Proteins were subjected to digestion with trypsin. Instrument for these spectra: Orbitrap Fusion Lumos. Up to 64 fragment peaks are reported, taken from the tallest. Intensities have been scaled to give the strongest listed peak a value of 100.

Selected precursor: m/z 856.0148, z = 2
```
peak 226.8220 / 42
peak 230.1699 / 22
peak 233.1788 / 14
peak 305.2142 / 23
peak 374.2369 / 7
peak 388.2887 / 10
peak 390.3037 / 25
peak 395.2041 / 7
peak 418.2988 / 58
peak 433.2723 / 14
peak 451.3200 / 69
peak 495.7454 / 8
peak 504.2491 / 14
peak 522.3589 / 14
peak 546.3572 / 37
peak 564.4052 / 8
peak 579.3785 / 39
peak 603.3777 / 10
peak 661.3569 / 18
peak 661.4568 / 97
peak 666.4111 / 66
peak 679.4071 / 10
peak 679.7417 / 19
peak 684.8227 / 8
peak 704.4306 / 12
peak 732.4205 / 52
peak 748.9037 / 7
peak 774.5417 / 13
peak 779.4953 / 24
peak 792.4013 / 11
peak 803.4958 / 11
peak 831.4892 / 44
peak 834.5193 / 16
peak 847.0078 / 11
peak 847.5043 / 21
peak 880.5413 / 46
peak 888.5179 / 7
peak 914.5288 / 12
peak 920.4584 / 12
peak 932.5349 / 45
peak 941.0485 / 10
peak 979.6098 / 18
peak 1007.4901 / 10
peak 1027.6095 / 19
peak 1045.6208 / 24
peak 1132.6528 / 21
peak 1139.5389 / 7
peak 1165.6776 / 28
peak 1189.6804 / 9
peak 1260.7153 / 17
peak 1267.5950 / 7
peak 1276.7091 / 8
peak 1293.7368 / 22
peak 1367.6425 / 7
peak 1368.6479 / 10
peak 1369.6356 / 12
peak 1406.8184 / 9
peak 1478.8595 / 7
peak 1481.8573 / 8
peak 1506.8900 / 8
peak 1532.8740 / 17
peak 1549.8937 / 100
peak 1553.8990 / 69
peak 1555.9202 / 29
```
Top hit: (+304.21)-LQGEVTISGAK(+304.21), probability 0.99
Elemental formula: C63[13C]14H133N15[15N]4O23
Calculated monoisotopic mass: 1710.0173 Da
Share of listed intensity explained: 54%
Peak identities:
451.3200 → y(1) +K(+304.21)
522.3589 → y(2) +A
579.3785 → y(3) +G
666.4111 → y(4) +S
779.4953 → y(5) +I
880.5413 → y(6) +T
979.6098 → y(7) +V
1165.6776 → y(9) +GE
1293.7368 → y(10) +Q
418.2988 → b(1) +(+304.21)-L
546.3572 → b(2) +Q
603.3777 → b(3) +G
732.4205 → b(4) +E
831.4892 → b(5) +V
932.5349 → b(6) +T
1045.6208 → b(7) +I
1132.6528 → b(8) +S
1189.6804 → b(9) +G
1260.7153 → b(10) +A
1276.7091 → y(10)-NH3
914.5288 → b(6)-H2O
1027.6095 → b(7)-H2O
390.3037 → a(1)
704.4306 → a(4)
803.4958 → a(5)
847.0078 → parent-H2O^2+
847.5043 → parent-NH3^2+
305.2142 → tag ion
Likely also present: (+304.21)-QGGGGMQSMQTPTSHLPIK(+304.21) [z=3] - y(2) 564.4052, b(5) 661.3569, y(3) 661.4568, y(4) 774.5417, b(6) 792.4013, b(7) 920.4584, b(8) 1007.4901, b(11) 1367.6425